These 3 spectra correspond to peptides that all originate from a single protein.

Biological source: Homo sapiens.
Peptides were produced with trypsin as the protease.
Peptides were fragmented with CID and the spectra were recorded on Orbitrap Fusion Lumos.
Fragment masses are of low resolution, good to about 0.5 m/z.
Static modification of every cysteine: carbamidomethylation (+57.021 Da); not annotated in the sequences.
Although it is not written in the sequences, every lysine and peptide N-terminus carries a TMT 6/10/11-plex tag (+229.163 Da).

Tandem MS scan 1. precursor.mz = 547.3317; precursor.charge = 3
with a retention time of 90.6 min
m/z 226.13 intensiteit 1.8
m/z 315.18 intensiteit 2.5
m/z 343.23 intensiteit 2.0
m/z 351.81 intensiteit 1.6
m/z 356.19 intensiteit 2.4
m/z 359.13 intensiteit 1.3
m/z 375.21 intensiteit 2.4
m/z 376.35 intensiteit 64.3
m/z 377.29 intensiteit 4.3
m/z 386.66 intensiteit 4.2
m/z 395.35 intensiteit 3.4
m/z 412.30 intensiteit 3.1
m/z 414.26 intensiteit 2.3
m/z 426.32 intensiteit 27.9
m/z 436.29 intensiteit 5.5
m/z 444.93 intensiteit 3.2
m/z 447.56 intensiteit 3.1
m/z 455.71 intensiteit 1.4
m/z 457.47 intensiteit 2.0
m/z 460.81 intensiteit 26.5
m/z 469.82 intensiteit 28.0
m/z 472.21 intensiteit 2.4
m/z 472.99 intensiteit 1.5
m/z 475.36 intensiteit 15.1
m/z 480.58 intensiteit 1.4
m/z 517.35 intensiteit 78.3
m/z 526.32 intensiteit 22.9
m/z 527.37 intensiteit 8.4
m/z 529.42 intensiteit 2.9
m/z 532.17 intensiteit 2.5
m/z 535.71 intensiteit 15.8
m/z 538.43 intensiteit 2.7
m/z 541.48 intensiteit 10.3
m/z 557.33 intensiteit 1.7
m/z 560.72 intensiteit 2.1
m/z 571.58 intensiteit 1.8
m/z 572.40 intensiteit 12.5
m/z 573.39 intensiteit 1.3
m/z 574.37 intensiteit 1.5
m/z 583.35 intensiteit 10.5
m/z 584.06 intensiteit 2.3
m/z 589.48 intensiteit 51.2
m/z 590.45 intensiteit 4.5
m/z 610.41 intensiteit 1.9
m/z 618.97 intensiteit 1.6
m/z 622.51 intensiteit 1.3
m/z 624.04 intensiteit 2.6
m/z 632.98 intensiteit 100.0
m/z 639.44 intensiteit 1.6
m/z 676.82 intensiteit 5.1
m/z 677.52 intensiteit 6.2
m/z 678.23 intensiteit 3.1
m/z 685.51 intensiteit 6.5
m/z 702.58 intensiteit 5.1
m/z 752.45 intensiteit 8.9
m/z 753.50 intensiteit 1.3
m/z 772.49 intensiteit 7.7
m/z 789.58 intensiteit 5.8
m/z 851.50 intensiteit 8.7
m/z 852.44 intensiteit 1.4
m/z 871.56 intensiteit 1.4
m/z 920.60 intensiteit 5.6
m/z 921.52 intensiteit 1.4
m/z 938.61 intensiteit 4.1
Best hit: EPAPQVSLNVK
Assignment confidence: very strong
Fragment matches: 376.35 y1, 377.29 y1 13C, 395.35 y5²⁺, 426.32 b6²⁺, 444.93 y6²⁺, 460.81 b7-H2O²⁺, 469.82 b7²⁺, 475.36 y2, 517.35 b8-H2O²⁺, 526.32 b8²⁺, 541.48 precursor-H2O³⁺, 572.40 y3-NH3, 573.39 y3-NH3 13C, 583.35 b9²⁺, 589.48 y3, 590.45 y3 13C, 624.04 b10-H2O²⁺, 632.98 b10²⁺, 685.51 y4-NH3, 702.58 y4, 752.45 b5, 753.50 b5 13C, 772.49 y5-NH3, 789.58 y5, 851.50 b6, 852.44 b6 13C, 920.60 b7-H2O, 938.61 b7

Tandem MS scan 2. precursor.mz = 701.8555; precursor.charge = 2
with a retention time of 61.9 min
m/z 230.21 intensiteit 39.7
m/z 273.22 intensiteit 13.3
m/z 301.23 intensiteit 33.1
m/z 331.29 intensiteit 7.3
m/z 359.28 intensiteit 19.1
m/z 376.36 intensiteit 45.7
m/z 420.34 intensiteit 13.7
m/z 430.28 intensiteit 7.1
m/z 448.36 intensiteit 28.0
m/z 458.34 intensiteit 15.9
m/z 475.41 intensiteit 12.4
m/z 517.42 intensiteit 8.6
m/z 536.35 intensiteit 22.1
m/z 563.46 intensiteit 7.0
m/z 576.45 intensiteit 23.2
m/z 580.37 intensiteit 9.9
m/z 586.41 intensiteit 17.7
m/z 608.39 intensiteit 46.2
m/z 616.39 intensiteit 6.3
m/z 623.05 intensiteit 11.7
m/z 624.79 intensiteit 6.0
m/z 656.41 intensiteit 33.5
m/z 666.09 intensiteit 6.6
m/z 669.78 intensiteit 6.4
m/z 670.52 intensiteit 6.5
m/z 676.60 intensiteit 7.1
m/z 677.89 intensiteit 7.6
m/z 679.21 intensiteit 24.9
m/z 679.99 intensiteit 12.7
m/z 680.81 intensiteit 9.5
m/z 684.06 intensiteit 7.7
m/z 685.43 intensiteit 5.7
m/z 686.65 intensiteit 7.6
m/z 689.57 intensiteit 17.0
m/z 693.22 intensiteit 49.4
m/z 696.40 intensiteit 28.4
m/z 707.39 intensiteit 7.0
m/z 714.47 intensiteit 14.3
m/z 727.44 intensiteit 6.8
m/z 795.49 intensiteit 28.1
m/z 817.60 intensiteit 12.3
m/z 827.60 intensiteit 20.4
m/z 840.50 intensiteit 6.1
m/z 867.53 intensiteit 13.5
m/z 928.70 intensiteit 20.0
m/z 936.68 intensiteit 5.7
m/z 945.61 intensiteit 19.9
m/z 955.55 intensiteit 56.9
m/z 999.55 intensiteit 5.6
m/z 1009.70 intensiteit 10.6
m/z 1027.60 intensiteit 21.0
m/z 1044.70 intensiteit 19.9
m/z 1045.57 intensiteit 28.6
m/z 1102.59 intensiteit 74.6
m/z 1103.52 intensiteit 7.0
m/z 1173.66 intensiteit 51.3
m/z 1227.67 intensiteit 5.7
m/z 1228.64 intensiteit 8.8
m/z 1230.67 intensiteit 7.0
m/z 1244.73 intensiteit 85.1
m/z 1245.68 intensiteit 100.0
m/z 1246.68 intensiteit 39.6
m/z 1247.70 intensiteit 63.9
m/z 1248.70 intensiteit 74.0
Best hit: AFCVCCK
Assignment confidence: very strong
Fragment matches: 273.22 a1, 301.23 b1, 359.28 y1-NH3, 376.36 y1, 420.34 a2, 430.28 b2-H2O, 448.36 b2, 536.35 y2, 580.37 a3, 608.39 b3, 693.22 precursor-H2O²⁺, 696.40 y3, 707.39 b4, 795.49 y4, 867.53 b5, 955.55 y5, 999.55 a6, 1027.60 b6, 1102.59 y6, 1103.52 y6 13C

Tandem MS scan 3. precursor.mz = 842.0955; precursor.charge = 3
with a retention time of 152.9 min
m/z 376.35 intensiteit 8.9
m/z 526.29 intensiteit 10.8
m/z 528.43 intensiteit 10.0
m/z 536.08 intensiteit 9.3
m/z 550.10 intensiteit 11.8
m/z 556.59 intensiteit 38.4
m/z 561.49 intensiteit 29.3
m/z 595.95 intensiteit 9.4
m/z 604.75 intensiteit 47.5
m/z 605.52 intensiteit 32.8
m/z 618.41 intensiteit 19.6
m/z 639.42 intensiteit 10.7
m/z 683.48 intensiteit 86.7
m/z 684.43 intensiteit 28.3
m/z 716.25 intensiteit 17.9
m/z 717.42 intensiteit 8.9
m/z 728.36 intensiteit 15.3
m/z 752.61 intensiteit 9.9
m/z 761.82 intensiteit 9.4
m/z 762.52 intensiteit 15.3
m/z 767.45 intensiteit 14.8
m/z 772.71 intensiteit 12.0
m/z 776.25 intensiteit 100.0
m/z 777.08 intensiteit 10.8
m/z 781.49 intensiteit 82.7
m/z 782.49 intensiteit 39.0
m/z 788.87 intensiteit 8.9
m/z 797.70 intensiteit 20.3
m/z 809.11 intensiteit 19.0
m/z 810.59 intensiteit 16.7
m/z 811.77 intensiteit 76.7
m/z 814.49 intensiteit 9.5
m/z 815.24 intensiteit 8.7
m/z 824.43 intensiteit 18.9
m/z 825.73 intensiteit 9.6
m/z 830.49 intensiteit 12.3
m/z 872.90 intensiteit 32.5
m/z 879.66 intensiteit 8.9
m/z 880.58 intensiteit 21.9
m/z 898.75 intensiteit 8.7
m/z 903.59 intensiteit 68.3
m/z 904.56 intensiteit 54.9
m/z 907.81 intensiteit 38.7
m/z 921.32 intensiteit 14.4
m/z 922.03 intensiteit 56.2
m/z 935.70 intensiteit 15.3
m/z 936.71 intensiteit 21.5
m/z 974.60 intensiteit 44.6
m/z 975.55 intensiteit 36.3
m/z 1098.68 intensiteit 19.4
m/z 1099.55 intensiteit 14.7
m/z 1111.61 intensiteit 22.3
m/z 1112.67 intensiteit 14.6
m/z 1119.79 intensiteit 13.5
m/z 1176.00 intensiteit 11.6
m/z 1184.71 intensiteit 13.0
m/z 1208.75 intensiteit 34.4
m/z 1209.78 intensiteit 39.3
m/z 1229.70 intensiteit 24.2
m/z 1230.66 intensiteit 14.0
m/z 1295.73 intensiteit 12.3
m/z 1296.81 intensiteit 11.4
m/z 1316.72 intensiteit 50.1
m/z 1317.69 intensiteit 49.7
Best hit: GMSIYPGYMSPHAGYPAGGLLR
Assignment confidence: very strong
Fragment matches: 556.59 y11²⁺, 604.75 y12²⁺, 618.41 b4, 639.42 y13-H2O²⁺, 683.48 y7, 684.43 y7 13C, 776.25 b12²⁺, 781.49 b5, 782.49 b5 13C, 811.77 b13²⁺, 872.90 y17²⁺, 903.59 y9, 935.70 b7, 974.60 y10, 1098.68 b8, 1099.55 b8 13C, 1111.61 y11, 1112.67 y11 13C, 1119.79 y21²⁺, 1176.00 b21²⁺, 1208.75 y12, 1229.70 b9, 1230.66 b9 13C, 1295.73 y13, 1296.81 y13 13C, 1316.72 b10, 1317.69 b10 13C

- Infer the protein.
  Helicase ARIP4 (RAD54L2, Q9Y4B4).

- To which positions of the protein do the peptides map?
  AFCVCCK (614-620), EPAPQVSLNVK (913-923), GMSIYPGYMSPHAGYPAGGLLR (1412-1433).

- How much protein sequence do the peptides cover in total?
  40 of 1467 residues (3%).